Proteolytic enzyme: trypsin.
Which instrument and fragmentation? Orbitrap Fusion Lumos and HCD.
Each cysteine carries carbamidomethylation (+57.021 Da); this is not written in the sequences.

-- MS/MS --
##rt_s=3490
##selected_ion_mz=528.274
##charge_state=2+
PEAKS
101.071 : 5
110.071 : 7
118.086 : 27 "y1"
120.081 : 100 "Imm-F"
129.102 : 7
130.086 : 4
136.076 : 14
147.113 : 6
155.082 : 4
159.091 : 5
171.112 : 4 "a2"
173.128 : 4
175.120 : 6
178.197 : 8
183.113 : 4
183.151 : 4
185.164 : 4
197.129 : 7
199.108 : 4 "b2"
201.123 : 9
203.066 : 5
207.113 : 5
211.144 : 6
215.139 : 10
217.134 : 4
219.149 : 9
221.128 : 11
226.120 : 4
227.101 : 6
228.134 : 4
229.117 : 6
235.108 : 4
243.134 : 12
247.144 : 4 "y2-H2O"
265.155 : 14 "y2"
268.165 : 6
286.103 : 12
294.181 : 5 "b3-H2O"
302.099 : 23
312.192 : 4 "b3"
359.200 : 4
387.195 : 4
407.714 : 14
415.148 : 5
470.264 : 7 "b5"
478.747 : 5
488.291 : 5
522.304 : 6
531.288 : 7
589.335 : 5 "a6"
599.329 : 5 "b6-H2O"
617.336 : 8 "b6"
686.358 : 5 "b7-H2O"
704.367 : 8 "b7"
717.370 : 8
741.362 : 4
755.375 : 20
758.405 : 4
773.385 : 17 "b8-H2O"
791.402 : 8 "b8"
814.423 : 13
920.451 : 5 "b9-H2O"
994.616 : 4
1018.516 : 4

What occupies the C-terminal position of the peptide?
V, valine.

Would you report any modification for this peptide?
Nope.

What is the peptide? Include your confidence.
- TPLTGFSSFV, probability 99%

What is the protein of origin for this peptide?
Protein sidekick-1 (SDK1, Q7Z5N4), residues 2204 to 2213.

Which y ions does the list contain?
y1 and y2.

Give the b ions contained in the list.
b2, b3, b5, b6, b7 and b8.